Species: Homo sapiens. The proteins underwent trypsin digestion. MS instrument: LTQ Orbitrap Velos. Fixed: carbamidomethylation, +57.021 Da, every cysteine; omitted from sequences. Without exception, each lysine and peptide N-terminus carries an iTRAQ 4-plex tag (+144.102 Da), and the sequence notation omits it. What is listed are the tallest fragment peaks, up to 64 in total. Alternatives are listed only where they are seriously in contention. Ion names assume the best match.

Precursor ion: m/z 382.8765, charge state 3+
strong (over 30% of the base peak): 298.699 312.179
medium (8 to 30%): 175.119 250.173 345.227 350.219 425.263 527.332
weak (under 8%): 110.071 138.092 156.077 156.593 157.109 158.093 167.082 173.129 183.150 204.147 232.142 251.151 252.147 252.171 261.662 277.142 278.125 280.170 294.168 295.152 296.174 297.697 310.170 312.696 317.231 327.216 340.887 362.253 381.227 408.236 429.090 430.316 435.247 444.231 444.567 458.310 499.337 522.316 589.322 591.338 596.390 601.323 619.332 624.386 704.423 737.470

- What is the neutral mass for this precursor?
  The neutral mass is 1145.608 Da, from (m/z − 1.00728) × 3.

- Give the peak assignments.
  110.071 = immonium H, 156.593 = y2^2, 157.109 = y1-18, 158.093 = y1-17, 175.119 = y1, 204.147 = a1, 232.142 = b1, 251.151 = internal LH, 261.662 = y4^2, 294.168 = y2-18, 295.152 = y2-17, 296.174 = y5-98^2, 312.179 = y2, 317.231 = a2, 327.216 = b2-18, 345.227 = b2, 350.219 = p-98^3, 408.236 = y3-17, 425.263 = y3, 430.316 = a3, 458.310 = b3, 522.316 = y4, 527.332 = b4-98, 591.338 = y5-98, 624.386 = b5-98, 704.423 = y6-98, 737.470 = b6-98

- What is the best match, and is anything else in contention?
  1. SLLS[Phospho]PLHR | 0.99

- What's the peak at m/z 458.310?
  At m/z 458.310 the ion is b3, which denotes the first 3 residues (SLL), charge 1+.

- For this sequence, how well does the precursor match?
  Calculated m/z 382.8766 implies an error of -0.3 ppm.

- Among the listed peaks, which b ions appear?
  b1, b2 and b3.

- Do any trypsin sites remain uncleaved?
  None present.